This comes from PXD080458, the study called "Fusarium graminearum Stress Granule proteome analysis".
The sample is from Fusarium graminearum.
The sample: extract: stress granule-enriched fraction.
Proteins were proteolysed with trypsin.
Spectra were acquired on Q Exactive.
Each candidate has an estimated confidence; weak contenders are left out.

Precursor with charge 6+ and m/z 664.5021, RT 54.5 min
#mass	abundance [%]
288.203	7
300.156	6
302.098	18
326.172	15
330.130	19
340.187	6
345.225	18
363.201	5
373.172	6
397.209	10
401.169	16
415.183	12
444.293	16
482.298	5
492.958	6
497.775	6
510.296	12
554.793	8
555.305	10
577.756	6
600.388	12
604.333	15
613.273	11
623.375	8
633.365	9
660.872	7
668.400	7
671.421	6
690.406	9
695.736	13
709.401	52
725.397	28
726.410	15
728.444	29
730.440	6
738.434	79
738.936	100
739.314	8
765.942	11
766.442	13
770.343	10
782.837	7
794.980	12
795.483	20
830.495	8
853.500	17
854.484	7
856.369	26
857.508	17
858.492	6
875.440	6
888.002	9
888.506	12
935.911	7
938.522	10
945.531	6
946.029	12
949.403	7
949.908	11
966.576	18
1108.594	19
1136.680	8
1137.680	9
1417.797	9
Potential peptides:
  FSGVC(cam)HTDLHAWQGDWPLDTKLPLVGGHEGAGVVVAR | 0.90
Modified residues: carbamidomethylation on C5
Theoretical neutral mass: 3980.9744 Da
Error: -1.4 ppm
Measured neutral mass: 3980.969 Da
Stretches of unproven order: F1-H10, W12-Q13, G14-D15, P17-K21, H28-E29, G32-V33, V35-R37
Peaks accounted for: {"345.23": "y3", "444.29": "y4", "600.39": "y6", "671.42": "y7", "728.44": "y8", "497.78": "y10++", "1108.59": "y12", "554.79": "y12++", "604.33": "y13++", "660.87": "y14++", "1417.80": "y15", "709.40": "y15++", "765.94": "y16++", "695.74": "y21+++", "577.76": "b10++", "613.27": "b11++", "770.34": "b13++", "856.37": "b15++", "949.40": "b16++", "326.17": "PLD internal", "668.40": "PLDTKL internal", "766.44": "y16++ M+1", "949.91": "b16++ M+1"}
Probable co-eluting peptide: VDDALPLEGIIKPNPELR, 3+, precursor 663.70. Ions: y2 288.20, b3 330.13, b4 401.17, y6 725.40, y8 966.58, y10 1136.68